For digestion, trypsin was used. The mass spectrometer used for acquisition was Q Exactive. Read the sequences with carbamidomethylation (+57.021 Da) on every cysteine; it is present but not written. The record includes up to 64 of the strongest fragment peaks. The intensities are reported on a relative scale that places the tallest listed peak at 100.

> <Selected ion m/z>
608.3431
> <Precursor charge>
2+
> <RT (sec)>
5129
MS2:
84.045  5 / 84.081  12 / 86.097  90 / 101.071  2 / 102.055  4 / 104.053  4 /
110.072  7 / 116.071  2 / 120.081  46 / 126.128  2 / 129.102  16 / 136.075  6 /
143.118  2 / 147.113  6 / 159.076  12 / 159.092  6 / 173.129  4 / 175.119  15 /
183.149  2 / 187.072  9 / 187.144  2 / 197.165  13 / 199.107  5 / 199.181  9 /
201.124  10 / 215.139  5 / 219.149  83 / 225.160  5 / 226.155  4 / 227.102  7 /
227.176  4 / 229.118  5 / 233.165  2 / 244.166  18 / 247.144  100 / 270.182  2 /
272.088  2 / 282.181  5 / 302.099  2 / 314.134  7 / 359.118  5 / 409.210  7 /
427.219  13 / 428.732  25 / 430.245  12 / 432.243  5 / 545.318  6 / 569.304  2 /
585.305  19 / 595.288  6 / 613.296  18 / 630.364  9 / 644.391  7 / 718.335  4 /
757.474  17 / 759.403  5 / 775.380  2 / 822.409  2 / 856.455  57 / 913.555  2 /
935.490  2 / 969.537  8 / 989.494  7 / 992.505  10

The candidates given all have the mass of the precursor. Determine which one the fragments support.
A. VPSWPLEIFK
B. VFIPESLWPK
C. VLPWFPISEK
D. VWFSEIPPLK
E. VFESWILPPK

B, which is VFIPESLWPK.

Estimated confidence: 0.99
Assignments:
m/z 147.113: y1
m/z 244.166: y2
m/z 430.245: y3
m/z 630.364: y5
m/z 759.403: y6
m/z 856.455: y7
m/z 428.732: y7^2
m/z 969.537: y8
m/z 247.144: b2
m/z 129.102: y1-H2O
m/z 226.155: y2-H2O
m/z 219.149: a2
m/z 173.129: internal SL-CO
m/z 199.107: internal PE-CO
m/z 201.124: internal SL
m/z 227.102: internal PE
m/z 314.134: internal PES
m/z 427.219: internal IPES
m/z 613.296: internal PESLW
m/z 84.045: immonium E-H2O
m/z 84.081: immonium K-NH3
m/z 86.097: immonium L/I
m/z 102.055: immonium E
m/z 120.081: immonium F
m/z 159.092: immonium W